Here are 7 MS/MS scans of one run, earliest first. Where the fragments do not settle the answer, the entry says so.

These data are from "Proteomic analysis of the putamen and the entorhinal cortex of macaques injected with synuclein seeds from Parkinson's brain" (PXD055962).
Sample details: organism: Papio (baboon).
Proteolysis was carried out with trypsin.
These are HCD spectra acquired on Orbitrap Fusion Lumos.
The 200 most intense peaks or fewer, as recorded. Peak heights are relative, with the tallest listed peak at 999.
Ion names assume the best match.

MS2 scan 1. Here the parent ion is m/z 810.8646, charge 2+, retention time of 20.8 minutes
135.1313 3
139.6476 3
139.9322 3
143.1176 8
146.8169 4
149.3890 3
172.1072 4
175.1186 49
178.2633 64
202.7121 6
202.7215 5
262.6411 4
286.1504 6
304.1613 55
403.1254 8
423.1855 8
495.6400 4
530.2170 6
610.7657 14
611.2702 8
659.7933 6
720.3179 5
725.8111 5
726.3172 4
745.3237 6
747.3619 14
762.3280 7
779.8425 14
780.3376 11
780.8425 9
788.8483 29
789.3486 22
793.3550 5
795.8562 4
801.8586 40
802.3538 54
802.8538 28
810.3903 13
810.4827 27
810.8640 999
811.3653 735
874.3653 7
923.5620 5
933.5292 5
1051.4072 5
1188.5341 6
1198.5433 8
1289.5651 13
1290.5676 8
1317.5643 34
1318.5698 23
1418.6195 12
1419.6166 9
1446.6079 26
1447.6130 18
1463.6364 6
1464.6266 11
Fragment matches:
m/z 143.1176: a(2)
m/z 175.1186: y(1)
m/z 286.1504: y(2)-18
m/z 304.1613: y(2)
m/z 423.1855: b(4)
m/z 530.2170: y(4)-17
m/z 725.8111: y(12)^2
m/z 726.3172: y(12)^2 13C
m/z 745.3237: b(7)
m/z 747.3619: y(6)
m/z 801.8586: p-18^2
m/z 802.3538: p-17^2
m/z 802.8538: p-17^2 13C
m/z 810.8640: p^2
m/z 811.3653: p^2 13C
m/z 874.3653: b(8)
m/z 1188.5341: b(11)
m/z 1198.5433: y(10)
m/z 1289.5651: a(12)
m/z 1290.5676: a(12) 13C
m/z 1317.5643: b(12)
m/z 1318.5698: b(12) 13C
m/z 1418.6195: a(13)
m/z 1419.6166: a(13) 13C
m/z 1446.6079: b(13)
m/z 1447.6130: b(13) 13C
Proposed peptide: AVTEQGHELSNEER and a sodium ion in place of a proton (+21.982 Da), position not fixed by the fragments
Estimated confidence: 0.90
Protein match: Tyrosine 3-monooxygenase/tryptophan 5-monooxygenase activation protein beta (YWHAB, A0A8I5NP14)

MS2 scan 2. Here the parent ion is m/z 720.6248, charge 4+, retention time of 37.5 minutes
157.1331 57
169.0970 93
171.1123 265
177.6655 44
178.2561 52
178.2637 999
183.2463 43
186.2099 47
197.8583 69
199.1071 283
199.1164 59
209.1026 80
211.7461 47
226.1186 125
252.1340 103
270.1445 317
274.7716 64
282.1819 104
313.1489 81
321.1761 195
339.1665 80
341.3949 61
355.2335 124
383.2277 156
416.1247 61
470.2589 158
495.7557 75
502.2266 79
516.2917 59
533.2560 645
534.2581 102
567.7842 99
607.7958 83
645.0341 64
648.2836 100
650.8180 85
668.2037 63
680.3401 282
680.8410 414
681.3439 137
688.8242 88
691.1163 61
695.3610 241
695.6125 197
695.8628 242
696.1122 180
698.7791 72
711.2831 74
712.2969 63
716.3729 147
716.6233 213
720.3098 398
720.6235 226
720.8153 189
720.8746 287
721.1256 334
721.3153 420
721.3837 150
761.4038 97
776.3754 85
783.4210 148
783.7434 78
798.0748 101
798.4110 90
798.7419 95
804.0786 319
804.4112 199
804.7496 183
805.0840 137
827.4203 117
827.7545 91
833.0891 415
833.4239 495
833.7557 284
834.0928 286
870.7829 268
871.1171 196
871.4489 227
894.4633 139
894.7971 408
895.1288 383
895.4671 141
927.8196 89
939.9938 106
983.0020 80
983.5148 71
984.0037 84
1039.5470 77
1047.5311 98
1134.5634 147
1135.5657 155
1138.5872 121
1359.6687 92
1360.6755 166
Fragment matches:
m/z 169.0970: internal PA
m/z 171.1123: a(2)
m/z 199.1071: b(2)
m/z 226.1186: internal PQ
m/z 252.1340: b(3)-18
m/z 270.1445: b(3)
m/z 282.1819: internal PAL
m/z 313.1489: internal SPQ
m/z 321.1761: y(3)
m/z 355.2335: a(4)
m/z 383.2277: b(4)
m/z 470.2589: b(5)
m/z 495.7557: y(9)^2
m/z 533.2560: y(5)
m/z 534.2581: y(5) 13C
m/z 567.7842: y(11)^2
m/z 648.2836: y(6)
m/z 680.3401: y(13)^2
m/z 680.8410: y(13)^2 13C
m/z 681.3439: y(13)^2 13C2
m/z 695.3610: y(26)^4
m/z 695.6125: y(26)^4 13C
m/z 695.8628: y(26)^4 13C2
m/z 696.1122: y(26)^4 13C3
m/z 716.3729: p-17^4
m/z 716.6233: p-17^4 13C
m/z 720.6235: p^4
m/z 720.8746: p^4 13C
m/z 721.1256: p^4 13C2
m/z 776.3754: y(7)
m/z 804.0786: y(22)^3
m/z 804.4112: y(22)^3 13C
m/z 804.7496: y(22)^3 13C2
m/z 805.0840: y(22)^3 13C3
m/z 833.0891: y(23)^3
m/z 833.4239: y(23)^3 13C
m/z 833.7557: y(23)^3 13C2
m/z 834.0928: y(23)^3 13C3
m/z 870.7829: y(24)^3
m/z 871.1171: y(24)^3 13C
m/z 871.4489: y(24)^3 13C2
m/z 894.4633: y(25)^3
m/z 894.7971: y(25)^3 13C
m/z 895.1288: y(25)^3 13C2
m/z 895.4671: y(25)^3 13C3
m/z 1047.5311: y(10)
m/z 1134.5634: y(11)
m/z 1135.5657: y(11) 13C
m/z 1359.6687: y(13)
Proposed peptide: TPALSPQRPLTTQ[Deamidated]QPQSGTLKDPDSSK
Estimated confidence: 0.25
Close rivals: TPALSPQRPLTTQQ[Deamidated]PQSGTLKDPDSSK (confidence 0.25); TPALSPQ[Deamidated]RPLTTQQPQSGTLKDPDSSK (confidence 0.20); TPALSPQRPLTTQQPQSGTLKDPDSSK at M+1 (confidence 0.15); anything else (confidence 0.15)

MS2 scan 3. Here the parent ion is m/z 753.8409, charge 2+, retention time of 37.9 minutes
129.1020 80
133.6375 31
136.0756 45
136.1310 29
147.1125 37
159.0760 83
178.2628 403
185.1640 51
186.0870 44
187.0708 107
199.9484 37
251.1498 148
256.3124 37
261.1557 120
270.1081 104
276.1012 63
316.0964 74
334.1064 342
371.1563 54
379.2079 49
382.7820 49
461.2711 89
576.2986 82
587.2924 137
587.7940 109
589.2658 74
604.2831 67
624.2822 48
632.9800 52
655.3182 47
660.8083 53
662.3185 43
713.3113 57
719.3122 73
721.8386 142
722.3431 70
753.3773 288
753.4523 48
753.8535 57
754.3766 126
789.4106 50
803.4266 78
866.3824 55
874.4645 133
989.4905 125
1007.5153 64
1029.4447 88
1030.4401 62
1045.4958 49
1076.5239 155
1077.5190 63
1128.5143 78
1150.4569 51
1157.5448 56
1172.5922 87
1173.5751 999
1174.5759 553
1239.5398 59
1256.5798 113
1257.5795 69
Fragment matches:
m/z 129.1020: y(1)-18
m/z 147.1125: y(1)
m/z 159.0760: a(2)
m/z 186.0870: internal AN
m/z 187.0708: b(2)
m/z 261.1557: y(2)
m/z 270.1081: b(3)-64
m/z 316.0964: b(3)-18
m/z 334.1064: b(3)
m/z 371.1563: internal PSDA
m/z 461.2711: y(4)
m/z 576.2986: y(5)
m/z 587.2924: y(11)^2
m/z 587.7940: y(11)^2 13C
m/z 660.8083: y(12)^2
m/z 721.8386: p-64^2
m/z 722.3431: p-64^2 13C
m/z 803.4266: y(7)
m/z 874.4645: y(8)
m/z 989.4905: y(9)
m/z 1076.5239: y(10)
m/z 1077.5190: y(10) 13C
m/z 1173.5751: y(11)
m/z 1174.5759: y(11) 13C
Proposed peptide: DAM[Oxidation]PSDANLN[Deamidated]SINK
Estimated confidence: 0.95
Bonds covered: 10 of 13 | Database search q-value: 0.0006 | Protein match: Serine/threonine-protein phosphatase (PPP3CA, A0A2I3N1U0)

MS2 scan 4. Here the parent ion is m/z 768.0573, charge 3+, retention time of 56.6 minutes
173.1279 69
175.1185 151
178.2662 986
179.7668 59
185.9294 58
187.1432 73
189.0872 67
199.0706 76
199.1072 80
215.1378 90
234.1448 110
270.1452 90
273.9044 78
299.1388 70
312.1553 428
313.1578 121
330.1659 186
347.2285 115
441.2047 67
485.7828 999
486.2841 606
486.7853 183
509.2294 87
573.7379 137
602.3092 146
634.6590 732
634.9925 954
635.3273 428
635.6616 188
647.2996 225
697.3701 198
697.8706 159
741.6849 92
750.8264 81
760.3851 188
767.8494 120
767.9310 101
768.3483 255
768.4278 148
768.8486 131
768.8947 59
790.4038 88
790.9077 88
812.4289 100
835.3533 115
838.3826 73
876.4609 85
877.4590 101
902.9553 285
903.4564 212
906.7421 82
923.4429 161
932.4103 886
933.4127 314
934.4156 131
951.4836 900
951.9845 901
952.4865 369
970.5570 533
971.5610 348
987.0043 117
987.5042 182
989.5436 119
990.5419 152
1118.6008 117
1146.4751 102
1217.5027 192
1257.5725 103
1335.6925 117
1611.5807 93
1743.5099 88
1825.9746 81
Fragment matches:
m/z 175.1185: y(1)
m/z 189.0872: a(2)
m/z 199.0706: b(2)-18
m/z 312.1553: b(3)-18
m/z 313.1578: b(3)-18 13C
m/z 330.1659: b(3)
m/z 485.7828: y(8)^2
m/z 486.2841: y(8)^2 13C
m/z 486.7853: y(8)^2 13C2
m/z 697.3701: y(13)^2
m/z 697.8706: y(13)^2 13C
m/z 790.4038: y(15)^2
m/z 790.9077: y(15)^2 13C
m/z 902.9553: y(17)^2
m/z 903.4564: y(17)^2 13C
m/z 951.4836: y(18)^2
m/z 951.9845: y(18)^2 13C
m/z 952.4865: y(18)^2 13C2
m/z 970.5570: y(8)
m/z 971.5610: y(8) 13C
m/z 987.0043: y(19)^2
m/z 987.5042: y(19)^2 13C
Proposed peptide: DTLAPPQAN[Deamidated]GGPPDPGFLRPQR
Estimated confidence: 0.85
Close rivals: anything else (confidence 0.15)
Bonds covered: 7 of 21 | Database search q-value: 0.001 | Protein match: SET binding factor 1 (SBF1, A0A2I3MBX1)

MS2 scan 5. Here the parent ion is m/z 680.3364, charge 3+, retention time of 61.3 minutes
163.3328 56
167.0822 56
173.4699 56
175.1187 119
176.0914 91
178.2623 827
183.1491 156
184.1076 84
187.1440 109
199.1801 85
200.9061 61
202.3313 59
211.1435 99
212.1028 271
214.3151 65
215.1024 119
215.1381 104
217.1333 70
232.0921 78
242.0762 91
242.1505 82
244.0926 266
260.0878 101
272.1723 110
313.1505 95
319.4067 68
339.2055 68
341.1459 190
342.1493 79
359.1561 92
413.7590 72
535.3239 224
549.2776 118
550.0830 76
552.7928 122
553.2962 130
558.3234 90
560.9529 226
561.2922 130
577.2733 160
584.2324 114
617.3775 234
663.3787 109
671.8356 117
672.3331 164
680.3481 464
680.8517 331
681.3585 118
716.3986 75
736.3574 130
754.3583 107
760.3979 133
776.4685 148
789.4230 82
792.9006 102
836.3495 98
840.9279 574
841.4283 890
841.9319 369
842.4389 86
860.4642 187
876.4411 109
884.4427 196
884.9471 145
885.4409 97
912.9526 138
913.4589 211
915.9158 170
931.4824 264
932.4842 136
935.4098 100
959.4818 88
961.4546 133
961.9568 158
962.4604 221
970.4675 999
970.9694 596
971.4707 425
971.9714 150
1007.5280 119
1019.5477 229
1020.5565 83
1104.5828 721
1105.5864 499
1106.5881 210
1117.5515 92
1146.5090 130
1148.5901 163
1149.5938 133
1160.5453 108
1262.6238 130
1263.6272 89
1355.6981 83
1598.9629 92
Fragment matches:
m/z 175.1187: y(1)
m/z 215.1024: b(2)
m/z 242.0762: internal N[Deamidated]GS-18
m/z 244.0926: internal AGD
m/z 260.0878: internal N[Deamidated]GS
m/z 272.1723: y(2)
m/z 341.1459: b(4)-18
m/z 342.1493: b(4)-18 13C
m/z 359.1561: b(4)
m/z 552.7928: y(10)^2
m/z 553.2962: y(10)^2 13C
m/z 577.2733: internal PIDNH
m/z 617.3775: y(5)
m/z 789.4230: y(7)
m/z 840.9279: y(15)^2
m/z 841.4283: y(15)^2 13C
m/z 841.9319: y(15)^2 13C2
m/z 842.4389: y(15)^2 13C3
m/z 860.4642: y(8)
m/z 884.4427: y(16)^2
m/z 884.9471: y(16)^2 13C
m/z 885.4409: y(16)^2 13C2
m/z 912.9526: y(17)^2
m/z 913.4589: y(17)^2 13C
m/z 935.4098: b(9)
m/z 961.4546: y(18)-18^2
m/z 961.9568: y(18)-18^2 13C
m/z 962.4604: y(18)-18^2 13C2
m/z 970.4675: y(18)^2
m/z 970.9694: y(18)^2 13C
m/z 971.4707: y(18)^2 13C2
m/z 971.9714: y(18)^2 13C3
m/z 1007.5280: y(9)
m/z 1104.5828: y(10)
m/z 1105.5864: y(10) 13C
m/z 1106.5881: y(10) 13C2
m/z 1355.6981: y(12)
Proposed peptide: VN[Deamidated]GSPIDNHPFAGDVVFPR
Estimated confidence: 0.99
Bonds covered: 12 of 18 | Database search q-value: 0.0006 | Protein match: Neural cell adhesion molecule L1-like protein (CHL1, A0A096N2A7)

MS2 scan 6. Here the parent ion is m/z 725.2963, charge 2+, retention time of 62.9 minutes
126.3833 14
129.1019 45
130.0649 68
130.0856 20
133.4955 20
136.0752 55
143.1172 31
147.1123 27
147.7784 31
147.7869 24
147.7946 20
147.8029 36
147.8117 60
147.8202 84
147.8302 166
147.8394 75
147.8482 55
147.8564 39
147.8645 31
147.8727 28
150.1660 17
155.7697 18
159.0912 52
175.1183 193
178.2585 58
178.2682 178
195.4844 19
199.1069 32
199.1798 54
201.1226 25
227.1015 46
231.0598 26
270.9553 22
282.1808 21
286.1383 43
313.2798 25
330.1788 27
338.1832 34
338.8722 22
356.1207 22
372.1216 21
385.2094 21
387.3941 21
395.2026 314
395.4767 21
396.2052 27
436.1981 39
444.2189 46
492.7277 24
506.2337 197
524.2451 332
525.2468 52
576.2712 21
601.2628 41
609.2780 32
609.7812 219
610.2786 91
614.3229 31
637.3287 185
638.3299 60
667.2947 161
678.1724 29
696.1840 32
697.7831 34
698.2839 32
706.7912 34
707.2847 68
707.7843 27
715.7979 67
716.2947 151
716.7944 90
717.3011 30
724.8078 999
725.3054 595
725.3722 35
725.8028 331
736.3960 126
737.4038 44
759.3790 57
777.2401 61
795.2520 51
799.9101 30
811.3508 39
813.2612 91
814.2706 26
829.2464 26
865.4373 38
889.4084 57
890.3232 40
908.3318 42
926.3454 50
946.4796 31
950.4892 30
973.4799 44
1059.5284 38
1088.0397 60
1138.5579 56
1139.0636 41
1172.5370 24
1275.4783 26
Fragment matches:
m/z 136.0752: immonium Y
m/z 159.0912: immonium W
m/z 175.1183: y(1)
m/z 338.1832: y(2)
m/z 395.2026: y(3)
m/z 396.2052: y(3) 13C
m/z 506.2337: y(4)-18
m/z 524.2451: y(4)
m/z 525.2468: y(4) 13C
m/z 637.3287: y(5)
m/z 638.3299: y(5) 13C
m/z 696.1840: b(6)-18
m/z 716.2947: p-18^2
m/z 716.7944: p-18^2 13C
m/z 717.3011: p-18^2 13C2
m/z 736.3960: y(6)
m/z 737.4038: y(6) 13C
m/z 795.2520: b(7)-18
m/z 813.2612: b(7)
m/z 814.2706: b(7) 13C
m/z 865.4373: y(7)
m/z 908.3318: b(8)-18
m/z 926.3454: b(8)
m/z 1138.5579: y(9)
m/z 1275.4783: b(11)
Proposed peptide: DDGSWEVIEGYR and an aluminium ion in place of three protons (+23.958 Da), position not fixed by the fragments
Estimated confidence: 0.90
Protein match: Glutamate dehydrogenase 1, mitochondrial (GLUD1, A0A8I5N529)

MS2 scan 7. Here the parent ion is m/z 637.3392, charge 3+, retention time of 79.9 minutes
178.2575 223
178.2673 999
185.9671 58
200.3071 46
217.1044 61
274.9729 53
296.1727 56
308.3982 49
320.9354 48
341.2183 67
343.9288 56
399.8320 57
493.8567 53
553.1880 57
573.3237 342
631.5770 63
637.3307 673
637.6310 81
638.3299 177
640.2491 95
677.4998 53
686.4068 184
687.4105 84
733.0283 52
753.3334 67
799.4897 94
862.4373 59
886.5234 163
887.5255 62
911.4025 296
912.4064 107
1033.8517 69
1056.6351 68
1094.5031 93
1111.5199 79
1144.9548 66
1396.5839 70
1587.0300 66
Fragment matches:
m/z 573.3237: y(5)
m/z 640.2491: b(5)
m/z 686.4068: y(6)
m/z 687.4105: y(6) 13C
m/z 753.3334: b(6)
m/z 799.4897: y(7)
m/z 886.5234: y(8)
m/z 887.5255: y(8) 13C
m/z 911.4025: b(8)
m/z 912.4064: b(8) 13C
m/z 1056.6351: y(10)
m/z 1111.5199: b(10)
Proposed peptide: C[Carbamidomethyl]RPDQ[Ammonia-loss]LTGLSLLPLSEK
Estimated confidence: 0.70
Close rivals: anything else (confidence 0.30)